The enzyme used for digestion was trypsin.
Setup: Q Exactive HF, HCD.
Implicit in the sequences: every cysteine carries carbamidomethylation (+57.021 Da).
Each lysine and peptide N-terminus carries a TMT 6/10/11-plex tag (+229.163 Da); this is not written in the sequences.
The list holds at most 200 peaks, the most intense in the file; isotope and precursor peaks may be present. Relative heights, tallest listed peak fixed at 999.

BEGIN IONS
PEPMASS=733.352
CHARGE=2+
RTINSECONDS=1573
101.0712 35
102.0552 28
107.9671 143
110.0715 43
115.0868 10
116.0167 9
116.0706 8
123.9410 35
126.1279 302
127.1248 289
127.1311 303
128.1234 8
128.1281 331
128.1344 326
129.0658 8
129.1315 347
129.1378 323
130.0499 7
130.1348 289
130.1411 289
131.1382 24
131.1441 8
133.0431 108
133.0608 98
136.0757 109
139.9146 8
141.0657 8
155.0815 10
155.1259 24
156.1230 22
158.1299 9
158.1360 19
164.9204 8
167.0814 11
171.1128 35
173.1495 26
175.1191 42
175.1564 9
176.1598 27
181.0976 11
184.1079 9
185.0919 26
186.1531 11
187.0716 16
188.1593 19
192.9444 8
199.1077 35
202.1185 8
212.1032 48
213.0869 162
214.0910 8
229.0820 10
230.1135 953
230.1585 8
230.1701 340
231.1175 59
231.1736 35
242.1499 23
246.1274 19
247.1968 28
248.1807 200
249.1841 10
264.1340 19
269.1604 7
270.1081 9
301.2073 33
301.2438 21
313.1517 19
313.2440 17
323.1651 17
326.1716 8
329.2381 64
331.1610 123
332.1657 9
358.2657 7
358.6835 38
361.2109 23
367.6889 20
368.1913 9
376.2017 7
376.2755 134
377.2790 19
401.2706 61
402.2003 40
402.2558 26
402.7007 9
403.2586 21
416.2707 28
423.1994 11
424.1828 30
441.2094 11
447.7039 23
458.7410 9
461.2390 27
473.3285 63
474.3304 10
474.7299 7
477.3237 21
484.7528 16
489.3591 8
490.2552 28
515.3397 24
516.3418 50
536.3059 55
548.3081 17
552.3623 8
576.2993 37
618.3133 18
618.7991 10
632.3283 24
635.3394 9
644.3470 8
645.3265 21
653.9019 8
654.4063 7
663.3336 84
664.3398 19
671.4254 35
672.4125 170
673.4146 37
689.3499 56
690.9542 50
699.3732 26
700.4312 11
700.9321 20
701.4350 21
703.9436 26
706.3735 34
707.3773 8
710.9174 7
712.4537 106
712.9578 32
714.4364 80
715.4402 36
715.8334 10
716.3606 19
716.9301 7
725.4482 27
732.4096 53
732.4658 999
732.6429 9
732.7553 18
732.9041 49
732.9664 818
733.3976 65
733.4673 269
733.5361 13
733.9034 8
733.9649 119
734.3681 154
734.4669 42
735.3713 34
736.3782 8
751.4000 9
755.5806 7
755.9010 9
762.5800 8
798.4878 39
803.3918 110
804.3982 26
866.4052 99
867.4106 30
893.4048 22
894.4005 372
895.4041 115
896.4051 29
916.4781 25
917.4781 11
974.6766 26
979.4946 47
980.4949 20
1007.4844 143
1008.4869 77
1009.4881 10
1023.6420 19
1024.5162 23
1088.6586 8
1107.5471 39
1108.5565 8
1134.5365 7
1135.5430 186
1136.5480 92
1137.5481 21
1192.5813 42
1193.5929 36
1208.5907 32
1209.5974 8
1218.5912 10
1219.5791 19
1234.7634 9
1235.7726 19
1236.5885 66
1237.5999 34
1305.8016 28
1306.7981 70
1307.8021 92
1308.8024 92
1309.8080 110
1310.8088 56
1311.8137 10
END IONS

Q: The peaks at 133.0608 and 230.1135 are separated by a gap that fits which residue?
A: With a residue mass of 97.0528, proline (P) matches the gap of 97.0527.

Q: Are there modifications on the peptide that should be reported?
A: The answer is no.

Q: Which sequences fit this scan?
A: {"VSCSACIQTPN": 0.99}

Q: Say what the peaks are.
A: 101.07 imm(Q), 126.13 tag reporter, 127.12 tag reporter, 127.13 tag reporter, 128.12 tag reporter, 128.13 tag reporter, 128.13 tag reporter, 129.13 tag reporter, 129.14 tag reporter, 130.13 tag reporter, 130.14 tag reporter, 131.14 tag reporter, 131.14 tag reporter, 133.04 imm(C(cam)), 133.06 y1, 212.10 y2-18, 213.09 y2-17, 214.09 y2-17+i, 230.11 y2, 230.17 tag ion, 231.12 y2+i, 231.17 tag ion+i, 301.24 a1, 313.15 y3-18, 329.24 b1, 331.16 y3, 332.17 y3+i, 416.27 b2, 441.21 y4-18, 548.31 a3, 576.30 b3, 635.34 a4, 645.33 b4-18, 663.33 b4, 664.34 b4+i, 716.36 b5-18, 866.41 a6, 867.41 a6+i, 894.40 b6, 895.40 b6+i, 896.41 b6+2i, 979.49 a7, 980.49 a7+i, 1007.48 b7, 1008.49 b7+i, 1009.49 b7+2i, 1107.55 a8, 1108.56 a8+i, 1135.54 b8, 1136.55 b8+i, 1137.55 b8+2i, 1208.59 a9, 1209.60 a9+i, 1218.59 b9-18, 1236.59 b9, 1237.60 b9+i

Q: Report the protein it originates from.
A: Integrin beta (A0A0G3BIA0), residues 32 to 42.

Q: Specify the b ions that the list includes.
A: b1, b2, b3, b4, b6, b7, b8 and b9.